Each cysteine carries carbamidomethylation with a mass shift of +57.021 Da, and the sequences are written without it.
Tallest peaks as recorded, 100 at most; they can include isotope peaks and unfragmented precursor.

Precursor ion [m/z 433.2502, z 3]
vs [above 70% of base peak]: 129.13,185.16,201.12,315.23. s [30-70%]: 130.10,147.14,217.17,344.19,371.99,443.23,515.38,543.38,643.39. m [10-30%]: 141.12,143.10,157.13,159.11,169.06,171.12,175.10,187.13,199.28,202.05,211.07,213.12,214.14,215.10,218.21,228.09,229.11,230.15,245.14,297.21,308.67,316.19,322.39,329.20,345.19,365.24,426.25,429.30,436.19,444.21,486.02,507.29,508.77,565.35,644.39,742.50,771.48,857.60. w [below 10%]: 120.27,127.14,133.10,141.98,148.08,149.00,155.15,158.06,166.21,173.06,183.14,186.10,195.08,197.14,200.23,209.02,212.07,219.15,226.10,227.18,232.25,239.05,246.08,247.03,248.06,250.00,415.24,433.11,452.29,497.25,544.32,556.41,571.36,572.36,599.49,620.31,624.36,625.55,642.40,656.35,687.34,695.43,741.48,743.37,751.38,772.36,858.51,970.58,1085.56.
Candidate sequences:
1) IVDLDVKAEPAK (confident, 99%)
Mods: none
Molecular formula: C58H100N14O19
Cleavages seen: 9 of 11
Protein: Alpha-methylacyl-CoA racemase (far, I7G8P8)
Explained peaks:
mz,ion
129.13,y1-H2O
147.14,y1
185.16,a2
195.08,b2-H2O
201.12,y2-NH3
213.12,b2
218.21,y2
297.21,y3-H2O
315.23,y3
322.39,y6++
371.99,y7++
426.25,y4-H2O
429.30,y8++
486.02,y9++
497.25,y5-H2O
515.38,y5
543.38,y10++
556.41,b5
643.39,y6
644.39,y6 isotope
742.50,y7
743.37,y7 isotope
857.60,y8
858.51,y8 isotope
970.58,y9
1085.56,y10

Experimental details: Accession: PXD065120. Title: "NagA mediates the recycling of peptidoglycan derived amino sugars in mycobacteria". The sample under study is from Mycolicibacterium smegmatis. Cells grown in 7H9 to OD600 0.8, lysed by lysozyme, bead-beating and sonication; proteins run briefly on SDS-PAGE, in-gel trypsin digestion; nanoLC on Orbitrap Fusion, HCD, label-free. Recorded for this sample: material: whole cells; medium: Middlebrook 7H9; time: mid-exponential phase (OD600 0.8); genotype: wild type. Digestion: trypsin. Run on Orbitrap Fusion. MS2 resolution: low (0.5 m/z tolerance).